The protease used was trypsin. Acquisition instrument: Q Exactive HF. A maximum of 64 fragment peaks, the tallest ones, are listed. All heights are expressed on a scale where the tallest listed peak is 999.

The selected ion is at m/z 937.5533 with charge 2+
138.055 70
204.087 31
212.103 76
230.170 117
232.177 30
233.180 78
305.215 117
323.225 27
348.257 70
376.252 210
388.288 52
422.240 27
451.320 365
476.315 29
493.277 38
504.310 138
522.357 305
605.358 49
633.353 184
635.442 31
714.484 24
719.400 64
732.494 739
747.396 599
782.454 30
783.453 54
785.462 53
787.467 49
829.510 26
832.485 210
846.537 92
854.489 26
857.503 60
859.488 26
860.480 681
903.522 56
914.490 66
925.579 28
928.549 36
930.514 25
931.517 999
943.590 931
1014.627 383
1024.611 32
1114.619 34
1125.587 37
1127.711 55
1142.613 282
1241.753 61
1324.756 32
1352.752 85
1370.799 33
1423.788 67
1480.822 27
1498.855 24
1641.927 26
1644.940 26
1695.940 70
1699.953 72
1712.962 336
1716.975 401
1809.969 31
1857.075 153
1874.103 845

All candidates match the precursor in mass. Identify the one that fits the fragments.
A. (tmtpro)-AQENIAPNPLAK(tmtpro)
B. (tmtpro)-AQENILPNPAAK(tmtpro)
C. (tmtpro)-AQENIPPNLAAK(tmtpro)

A
Matched fragment ions of the b and y series: 20 for A, 14 for B and 14 for C.

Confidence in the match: 0.99
Peaks accounted for: int PN = 212.103; cleaved tag = 305.215; a1 = 348.257; b1 = 376.252; int PNPL = 422.240; y1 = 451.320; a2 = 476.315; int PNPLA = 493.277; b2 = 504.310; y2 = 522.357; a3 = 605.358; b3 = 633.353; y3 = 635.442; y4-H2O = 714.484; a4 = 719.400; y4 = 732.494; b4 = 747.396; y5-NH3 = 829.510; a5 = 832.485; y5 = 846.537; b5 = 860.480; a6 = 903.522; b6-NH3 = 914.490; precursor-H2O++ = 928.549; b6 = 931.517; y6 = 943.590; y7 = 1014.627; a8 = 1114.619; b8-NH3 = 1125.587; y8 = 1127.711; b8 = 1142.613; y9 = 1241.753; a10 = 1324.756; b10 = 1352.752; y10 = 1370.799; b11 = 1423.788; y11 = 1498.855; precursor = 1874.103